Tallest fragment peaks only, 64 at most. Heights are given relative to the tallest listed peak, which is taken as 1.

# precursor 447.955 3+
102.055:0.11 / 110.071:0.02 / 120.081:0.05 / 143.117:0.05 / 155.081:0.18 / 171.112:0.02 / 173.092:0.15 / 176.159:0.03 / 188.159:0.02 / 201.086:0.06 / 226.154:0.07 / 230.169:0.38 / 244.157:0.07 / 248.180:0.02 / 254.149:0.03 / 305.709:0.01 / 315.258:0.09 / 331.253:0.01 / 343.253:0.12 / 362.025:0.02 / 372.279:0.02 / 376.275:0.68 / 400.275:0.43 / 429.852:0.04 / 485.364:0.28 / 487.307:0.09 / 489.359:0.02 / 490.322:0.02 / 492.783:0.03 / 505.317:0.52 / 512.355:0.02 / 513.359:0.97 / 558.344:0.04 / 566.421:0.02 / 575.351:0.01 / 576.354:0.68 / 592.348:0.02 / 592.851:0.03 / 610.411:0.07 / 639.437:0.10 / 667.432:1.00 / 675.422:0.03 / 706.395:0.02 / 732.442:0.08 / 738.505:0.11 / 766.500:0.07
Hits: {"[+229.1629]-IGLPGVAEK[+229.1629]": 0.99}
Mods: a TMT 6/10/11-plex tag on the N-terminus and a TMT 6/10/11-plex tag on K9; Elemental formula: C56[13C]8H110N12[15N]2O16; Monoisotopic mass: 1340.8433 Da; Share of listed intensity explained: 93%; Backbone bonds with an ion: 8 of 8; Taxon: Homo sapiens; Residues the ladder does not order: none
Explained peaks:
b5 667.432
b3 513.359
y3 576.354
y1 376.275
y2 505.317
b2 400.275
cleaved tag 230.169
a3 485.364
internal-PG 155.081
internal-AE-CO 173.092
b1 343.253
a6 738.505
imm(E) 102.055
a5 639.437
y2-H2O 487.307
a1 315.258
y5 732.442
b6 766.500
b4 610.411
y2-H2O++ 244.157
internal-AE 201.086
internal-GL-CO 143.117
y3-H2O 558.344
internal-PGV 254.149
y4 675.422
internal-GL 171.112
a2 372.279

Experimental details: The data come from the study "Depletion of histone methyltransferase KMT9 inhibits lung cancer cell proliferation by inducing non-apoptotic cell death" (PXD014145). Source organism: Homo sapiens. The sample: strain: A549; material: cells; time: 3 days after transfection; medium: DMEM with 10% fetal calf serum; mixed conditions: siControl and siKMT9alpha knock-down, 4 replicates each. Digestion: trypsin. MS/MS on Q Exactive, fragmentation by HCD.